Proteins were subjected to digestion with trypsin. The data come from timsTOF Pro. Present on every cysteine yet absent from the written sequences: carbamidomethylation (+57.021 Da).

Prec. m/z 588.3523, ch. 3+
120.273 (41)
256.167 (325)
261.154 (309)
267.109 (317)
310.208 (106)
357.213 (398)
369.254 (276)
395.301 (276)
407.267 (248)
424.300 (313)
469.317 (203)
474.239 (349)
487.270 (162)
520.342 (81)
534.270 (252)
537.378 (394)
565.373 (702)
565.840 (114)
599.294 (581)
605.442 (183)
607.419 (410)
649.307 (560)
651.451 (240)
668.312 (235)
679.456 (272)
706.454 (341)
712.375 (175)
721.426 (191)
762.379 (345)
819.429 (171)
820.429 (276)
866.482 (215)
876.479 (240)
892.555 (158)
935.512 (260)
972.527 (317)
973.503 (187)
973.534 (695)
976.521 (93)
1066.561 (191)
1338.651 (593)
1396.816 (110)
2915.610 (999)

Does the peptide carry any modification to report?
No, none.

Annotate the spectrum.
b(3) at 256.167, y(2) at 261.154, y(3)-NH3 at 357.213, b(4) at 369.254, y(4) at 534.270, a(6) at 537.378, b(6) at 565.373, y(5) at 649.307, int(PLIDCL) at 712.375, y(6) at 762.379, y(8) at 972.527

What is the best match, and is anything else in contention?
ALAIPVLLPLIDCLNK
Confidence in the match: 0.99
Other contenders: none found